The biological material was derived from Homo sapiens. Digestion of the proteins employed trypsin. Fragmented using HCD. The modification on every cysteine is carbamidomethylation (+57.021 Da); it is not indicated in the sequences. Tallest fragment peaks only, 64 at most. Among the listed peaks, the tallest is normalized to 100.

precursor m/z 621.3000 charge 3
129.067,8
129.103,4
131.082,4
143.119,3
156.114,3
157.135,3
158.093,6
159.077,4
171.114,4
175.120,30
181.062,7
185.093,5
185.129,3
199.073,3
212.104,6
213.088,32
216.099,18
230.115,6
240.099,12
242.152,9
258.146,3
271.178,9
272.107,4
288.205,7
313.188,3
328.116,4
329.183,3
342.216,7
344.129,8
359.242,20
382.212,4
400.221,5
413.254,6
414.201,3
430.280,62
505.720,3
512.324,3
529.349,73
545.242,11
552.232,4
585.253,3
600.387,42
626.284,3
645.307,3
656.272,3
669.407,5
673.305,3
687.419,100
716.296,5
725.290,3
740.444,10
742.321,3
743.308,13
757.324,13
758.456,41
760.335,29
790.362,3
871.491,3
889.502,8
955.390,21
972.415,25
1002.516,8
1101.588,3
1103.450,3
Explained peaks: 175.120: y(1) +R | 288.205: y(2) +I | 359.242: y(3) +A | 430.280: y(4) +A | 529.349: y(5) +V | 600.387: y(6) +A | 687.419: y(7) +S | 758.456: y(8) +A | 889.502: y(9) +M | 1101.588: y(11) +PD | 158.093: y(1)-NH3 | 271.178: y(2)-NH3 | 342.216: y(3)-NH3 | 413.254: y(4)-NH3 | 512.324: y(5)-NH3 | 669.407: y(7)-H2O | 740.444: y(8)-H2O | 871.491: y(9)-H2O | 240.099: b(2)-H2O | 743.308: b(6)-H2O | 955.390: b(8)-H2O | 230.115: a(2) | 131.082: internal AS-CO | 143.119: internal AV-CO | 157.135: internal AI-CO | 159.077: internal AS | 171.114: internal AV | 185.093: internal DP-CO | 185.129: internal AI | 213.088: internal DP | 242.152: internal AVA | 258.146: internal KE | 313.188: internal AVAA | 328.116: internal DPD | 329.183: internal ASAV | 344.129: internal PDM
Shortlist:
  [+42.0106]-SQMKEDPDMASAVAAIR | medium
  SQMK[+42.0106]EDPDMASAVAAIR | very low
Too few site-determining ions to place the modification firmly.
Measured neutral mass: 1860.878 Da